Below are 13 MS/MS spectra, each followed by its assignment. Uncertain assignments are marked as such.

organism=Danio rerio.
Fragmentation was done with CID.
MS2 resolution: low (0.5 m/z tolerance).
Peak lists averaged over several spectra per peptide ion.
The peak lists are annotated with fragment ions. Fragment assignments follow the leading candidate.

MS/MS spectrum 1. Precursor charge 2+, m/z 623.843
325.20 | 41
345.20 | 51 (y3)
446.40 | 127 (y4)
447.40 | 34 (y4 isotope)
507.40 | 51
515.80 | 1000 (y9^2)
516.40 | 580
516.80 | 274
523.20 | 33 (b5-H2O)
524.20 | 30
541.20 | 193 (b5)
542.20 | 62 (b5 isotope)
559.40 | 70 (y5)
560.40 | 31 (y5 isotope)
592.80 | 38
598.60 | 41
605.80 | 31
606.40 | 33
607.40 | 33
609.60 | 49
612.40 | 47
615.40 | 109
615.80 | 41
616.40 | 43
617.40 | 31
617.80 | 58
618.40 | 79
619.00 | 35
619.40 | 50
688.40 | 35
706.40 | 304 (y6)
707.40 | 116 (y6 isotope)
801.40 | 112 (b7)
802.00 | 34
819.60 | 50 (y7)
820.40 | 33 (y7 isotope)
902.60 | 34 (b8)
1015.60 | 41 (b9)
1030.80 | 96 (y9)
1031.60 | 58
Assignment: TDPNIFLTLGR
Estimated probability: 99%
PTMs: none; Theoretical neutral mass: 1245.6717 Da; Order taken from the database: T1-D2, P3-N4, G10-R11

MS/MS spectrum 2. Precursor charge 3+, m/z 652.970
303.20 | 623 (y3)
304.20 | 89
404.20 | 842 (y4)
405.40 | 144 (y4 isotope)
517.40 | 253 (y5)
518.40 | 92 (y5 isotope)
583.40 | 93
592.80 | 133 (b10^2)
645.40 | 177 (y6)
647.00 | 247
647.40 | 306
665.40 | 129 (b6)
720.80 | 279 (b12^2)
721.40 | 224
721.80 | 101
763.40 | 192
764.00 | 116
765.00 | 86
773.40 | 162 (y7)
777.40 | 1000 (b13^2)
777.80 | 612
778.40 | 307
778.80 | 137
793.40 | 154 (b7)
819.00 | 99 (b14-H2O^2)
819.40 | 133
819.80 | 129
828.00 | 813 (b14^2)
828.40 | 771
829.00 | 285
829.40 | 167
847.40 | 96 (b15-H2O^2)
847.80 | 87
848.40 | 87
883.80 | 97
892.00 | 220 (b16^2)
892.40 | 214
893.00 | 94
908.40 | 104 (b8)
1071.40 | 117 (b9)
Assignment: SDM[+15.9949]DSIQDYLQQITGAR
Estimated probability: 99%
PTMs: oxidation on M3; Theoretical neutral mass: 1955.8895 Da; Order taken from the database: S1-I6, G15-A16

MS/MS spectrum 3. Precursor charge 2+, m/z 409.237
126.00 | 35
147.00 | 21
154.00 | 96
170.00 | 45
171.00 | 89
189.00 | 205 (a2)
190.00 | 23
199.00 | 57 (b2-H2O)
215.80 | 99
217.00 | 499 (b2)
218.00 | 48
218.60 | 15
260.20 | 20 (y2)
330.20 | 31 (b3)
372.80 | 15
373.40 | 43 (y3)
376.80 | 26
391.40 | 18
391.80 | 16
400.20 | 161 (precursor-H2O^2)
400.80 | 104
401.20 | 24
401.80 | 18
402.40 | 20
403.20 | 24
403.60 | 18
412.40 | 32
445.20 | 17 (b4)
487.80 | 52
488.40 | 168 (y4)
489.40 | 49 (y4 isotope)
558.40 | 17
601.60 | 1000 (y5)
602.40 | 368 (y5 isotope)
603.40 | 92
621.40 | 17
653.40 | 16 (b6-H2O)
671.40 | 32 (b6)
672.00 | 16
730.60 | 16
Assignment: SEIDLLK
Estimated probability: 99%
PTMs: none; Theoretical neutral mass: 816.4593 Da; Order taken from the database: S1-E2

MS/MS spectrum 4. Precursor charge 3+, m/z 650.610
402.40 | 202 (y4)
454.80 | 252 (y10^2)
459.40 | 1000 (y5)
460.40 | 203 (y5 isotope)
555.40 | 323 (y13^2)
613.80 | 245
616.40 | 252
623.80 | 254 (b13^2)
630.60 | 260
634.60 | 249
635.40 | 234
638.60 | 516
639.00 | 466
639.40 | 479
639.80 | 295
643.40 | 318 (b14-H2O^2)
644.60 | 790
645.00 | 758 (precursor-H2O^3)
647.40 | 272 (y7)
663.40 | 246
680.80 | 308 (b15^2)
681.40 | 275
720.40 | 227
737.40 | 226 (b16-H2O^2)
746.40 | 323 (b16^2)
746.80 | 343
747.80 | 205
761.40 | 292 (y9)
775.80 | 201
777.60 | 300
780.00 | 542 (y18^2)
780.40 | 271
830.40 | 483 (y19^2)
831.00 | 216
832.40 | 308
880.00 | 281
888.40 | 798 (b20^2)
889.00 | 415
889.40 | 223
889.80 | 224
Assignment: [+42.0106]-TFTSSGSMSGGM[+15.9949]GGGMGGGIR
Estimated probability: 55%
Also possible: [+42.0106]-TFTSSGSMSGGMGGGM[+15.9949]GGGIR (20%); [+42.0106]-TFTSSGSM[+15.9949]SGGMGGGMGGGIR (15%)

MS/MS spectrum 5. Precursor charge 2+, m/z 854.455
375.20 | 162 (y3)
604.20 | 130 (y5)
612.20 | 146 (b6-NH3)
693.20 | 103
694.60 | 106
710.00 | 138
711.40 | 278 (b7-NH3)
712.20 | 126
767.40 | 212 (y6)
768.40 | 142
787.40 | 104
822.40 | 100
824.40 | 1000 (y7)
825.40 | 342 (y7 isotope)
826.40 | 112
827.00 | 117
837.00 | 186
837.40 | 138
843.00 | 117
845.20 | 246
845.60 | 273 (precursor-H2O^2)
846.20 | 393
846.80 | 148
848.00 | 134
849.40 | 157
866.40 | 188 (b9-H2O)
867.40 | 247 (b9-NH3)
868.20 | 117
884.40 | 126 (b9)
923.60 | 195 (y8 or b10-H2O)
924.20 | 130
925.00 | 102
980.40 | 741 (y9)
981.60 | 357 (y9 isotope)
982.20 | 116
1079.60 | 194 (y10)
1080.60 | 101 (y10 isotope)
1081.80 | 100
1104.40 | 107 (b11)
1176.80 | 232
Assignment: VNNTSLVGVGYTQSLR
Estimated probability: 90%
PTMs: none; Theoretical neutral mass: 1706.8951 Da; Order taken from the database: V1-L6, G8-V9, T12-Q13, S14-R16

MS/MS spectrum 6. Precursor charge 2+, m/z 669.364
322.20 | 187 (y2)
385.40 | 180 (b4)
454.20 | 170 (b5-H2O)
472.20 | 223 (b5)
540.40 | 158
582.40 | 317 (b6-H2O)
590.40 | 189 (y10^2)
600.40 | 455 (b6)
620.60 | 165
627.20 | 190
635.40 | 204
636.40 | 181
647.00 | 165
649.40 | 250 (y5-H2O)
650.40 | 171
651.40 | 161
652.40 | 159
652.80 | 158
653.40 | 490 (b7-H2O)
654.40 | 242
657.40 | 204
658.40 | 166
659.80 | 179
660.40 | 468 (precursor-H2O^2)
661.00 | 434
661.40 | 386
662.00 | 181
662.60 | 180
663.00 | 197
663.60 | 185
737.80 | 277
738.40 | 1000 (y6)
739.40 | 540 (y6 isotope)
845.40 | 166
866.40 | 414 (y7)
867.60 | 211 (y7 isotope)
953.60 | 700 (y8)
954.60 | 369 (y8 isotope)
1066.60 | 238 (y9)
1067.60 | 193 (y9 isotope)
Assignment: SAILSQAPFTFR
Estimated probability: 99%
PTMs: none; Theoretical neutral mass: 1336.7139 Da; Order taken from the database: S1-A2, A7-T10, F11-R12

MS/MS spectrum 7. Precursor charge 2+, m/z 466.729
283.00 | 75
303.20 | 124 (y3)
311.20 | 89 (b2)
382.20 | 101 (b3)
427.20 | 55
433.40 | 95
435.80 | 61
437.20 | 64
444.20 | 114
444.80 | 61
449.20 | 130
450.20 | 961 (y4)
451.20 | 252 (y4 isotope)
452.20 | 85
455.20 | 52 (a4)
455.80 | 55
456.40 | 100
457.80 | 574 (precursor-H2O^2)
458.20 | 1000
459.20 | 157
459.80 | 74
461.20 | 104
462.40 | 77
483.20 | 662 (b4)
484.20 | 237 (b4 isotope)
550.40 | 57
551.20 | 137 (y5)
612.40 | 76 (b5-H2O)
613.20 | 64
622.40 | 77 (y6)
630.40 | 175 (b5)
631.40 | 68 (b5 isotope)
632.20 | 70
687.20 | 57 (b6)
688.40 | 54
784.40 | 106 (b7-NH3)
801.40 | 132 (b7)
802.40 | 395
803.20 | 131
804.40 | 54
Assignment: YFATFGNL
Estimated probability: 99%
PTMs: none; Theoretical neutral mass: 931.4440 Da; Order taken from the database: Y1-F2

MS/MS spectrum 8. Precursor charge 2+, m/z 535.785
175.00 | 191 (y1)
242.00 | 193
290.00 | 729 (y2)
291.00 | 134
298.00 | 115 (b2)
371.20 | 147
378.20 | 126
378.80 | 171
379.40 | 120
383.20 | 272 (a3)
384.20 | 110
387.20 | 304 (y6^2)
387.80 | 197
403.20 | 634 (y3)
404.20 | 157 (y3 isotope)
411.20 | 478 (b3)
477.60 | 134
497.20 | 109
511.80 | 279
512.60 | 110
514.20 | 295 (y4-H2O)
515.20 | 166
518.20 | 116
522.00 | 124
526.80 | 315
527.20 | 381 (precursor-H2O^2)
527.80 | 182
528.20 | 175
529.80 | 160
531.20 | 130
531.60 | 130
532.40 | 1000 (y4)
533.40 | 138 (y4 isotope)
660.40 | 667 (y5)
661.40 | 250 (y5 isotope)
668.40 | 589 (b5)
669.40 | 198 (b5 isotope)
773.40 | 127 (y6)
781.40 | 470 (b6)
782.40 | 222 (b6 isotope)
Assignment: Q[-17.0265]WLKEIDR
Estimated probability: 99%
PTMs: cyclisation to pyroglutamate on Q1; Theoretical neutral mass: 1069.5556 Da; Order taken from the database: Q1-W2

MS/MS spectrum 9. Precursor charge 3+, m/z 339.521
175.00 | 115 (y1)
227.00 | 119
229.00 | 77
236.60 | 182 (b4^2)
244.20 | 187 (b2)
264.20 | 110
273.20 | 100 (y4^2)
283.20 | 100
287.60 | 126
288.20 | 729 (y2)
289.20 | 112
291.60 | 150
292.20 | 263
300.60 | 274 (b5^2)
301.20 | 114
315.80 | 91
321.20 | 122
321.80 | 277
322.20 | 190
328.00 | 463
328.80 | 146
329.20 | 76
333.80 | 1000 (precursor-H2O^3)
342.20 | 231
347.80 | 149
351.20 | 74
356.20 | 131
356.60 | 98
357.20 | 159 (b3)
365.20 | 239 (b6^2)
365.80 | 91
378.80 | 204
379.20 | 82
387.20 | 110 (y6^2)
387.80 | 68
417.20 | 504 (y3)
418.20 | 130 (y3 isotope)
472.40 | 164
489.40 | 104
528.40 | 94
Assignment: SRLDQELR
Estimated probability: 99%
PTMs: none; Theoretical neutral mass: 1015.5411 Da; Order taken from the database: S1-R2

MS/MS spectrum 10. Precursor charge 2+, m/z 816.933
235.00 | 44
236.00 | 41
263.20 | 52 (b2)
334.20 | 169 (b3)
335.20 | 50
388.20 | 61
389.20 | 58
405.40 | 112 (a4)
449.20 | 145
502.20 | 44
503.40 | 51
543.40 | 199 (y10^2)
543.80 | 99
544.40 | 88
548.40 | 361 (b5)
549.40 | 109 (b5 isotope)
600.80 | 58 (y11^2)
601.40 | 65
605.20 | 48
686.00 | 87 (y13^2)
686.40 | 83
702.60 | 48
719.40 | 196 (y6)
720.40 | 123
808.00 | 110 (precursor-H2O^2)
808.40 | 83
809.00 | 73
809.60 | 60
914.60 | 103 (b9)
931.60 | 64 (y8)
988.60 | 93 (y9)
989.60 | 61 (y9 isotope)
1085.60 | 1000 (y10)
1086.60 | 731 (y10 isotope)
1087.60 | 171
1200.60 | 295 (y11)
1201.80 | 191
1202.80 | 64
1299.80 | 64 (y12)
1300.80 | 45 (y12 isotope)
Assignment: VYAVDPGLVNTDITR
Estimated probability: 99%
PTMs: none; Theoretical neutral mass: 1631.8519 Da; Order taken from the database: V1-Y2, L8-V9, N10-R15

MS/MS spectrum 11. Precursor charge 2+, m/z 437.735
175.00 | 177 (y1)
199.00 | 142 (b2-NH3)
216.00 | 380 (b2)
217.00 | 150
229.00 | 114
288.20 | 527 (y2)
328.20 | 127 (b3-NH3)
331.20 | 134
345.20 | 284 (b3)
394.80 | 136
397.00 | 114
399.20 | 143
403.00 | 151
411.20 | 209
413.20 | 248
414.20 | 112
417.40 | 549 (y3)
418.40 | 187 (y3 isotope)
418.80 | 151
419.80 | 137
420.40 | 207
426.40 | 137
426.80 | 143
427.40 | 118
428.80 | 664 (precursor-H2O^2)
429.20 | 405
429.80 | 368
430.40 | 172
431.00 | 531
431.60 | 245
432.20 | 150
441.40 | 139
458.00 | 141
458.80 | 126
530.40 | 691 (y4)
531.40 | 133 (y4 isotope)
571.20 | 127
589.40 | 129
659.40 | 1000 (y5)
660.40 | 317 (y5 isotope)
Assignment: TNELELR
Estimated probability: 99%
PTMs: none; Theoretical neutral mass: 873.4556 Da; Order taken from the database: T1-N2

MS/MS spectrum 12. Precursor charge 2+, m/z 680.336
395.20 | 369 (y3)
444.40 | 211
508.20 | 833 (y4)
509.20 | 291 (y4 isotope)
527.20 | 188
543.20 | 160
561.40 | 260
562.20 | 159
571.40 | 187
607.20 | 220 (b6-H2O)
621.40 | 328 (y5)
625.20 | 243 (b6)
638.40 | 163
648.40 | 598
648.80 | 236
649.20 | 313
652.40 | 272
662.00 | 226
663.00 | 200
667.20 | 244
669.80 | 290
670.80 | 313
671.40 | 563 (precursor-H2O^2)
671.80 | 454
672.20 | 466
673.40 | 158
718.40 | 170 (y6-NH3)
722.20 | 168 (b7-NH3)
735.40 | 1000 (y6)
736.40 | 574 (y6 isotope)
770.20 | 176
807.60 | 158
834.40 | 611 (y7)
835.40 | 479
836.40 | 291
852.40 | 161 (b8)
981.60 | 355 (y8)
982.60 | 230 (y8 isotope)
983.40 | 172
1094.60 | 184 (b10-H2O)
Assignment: TGGYM[+15.9949]VNILM[+15.9949]TK
Estimated probability: 99%
PTMs: oxidation on M5 and oxidation on M10; Theoretical neutral mass: 1358.6574 Da; Species: Danio rerio; Order taken from the database: T1-Y4, M10-K12

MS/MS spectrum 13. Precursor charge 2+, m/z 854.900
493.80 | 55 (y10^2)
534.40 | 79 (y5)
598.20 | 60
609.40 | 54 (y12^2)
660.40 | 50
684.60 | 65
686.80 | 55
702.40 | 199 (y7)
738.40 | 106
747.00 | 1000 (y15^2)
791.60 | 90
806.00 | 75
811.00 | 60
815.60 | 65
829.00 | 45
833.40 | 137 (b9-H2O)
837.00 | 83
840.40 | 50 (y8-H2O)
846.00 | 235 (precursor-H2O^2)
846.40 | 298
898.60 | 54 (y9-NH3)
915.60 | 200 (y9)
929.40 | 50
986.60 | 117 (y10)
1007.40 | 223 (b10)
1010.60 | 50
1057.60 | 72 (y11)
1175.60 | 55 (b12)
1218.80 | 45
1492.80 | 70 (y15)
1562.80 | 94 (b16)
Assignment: TDSSTC[+57.0215]AAGRPASQTAK
Estimated probability: 99%
PTMs: carbamidomethylation on C6; Theoretical neutral mass: 1707.7846 Da; Order taken from the database: T1-D2, S3-T5, G9-R10, P11-A12, S13-A16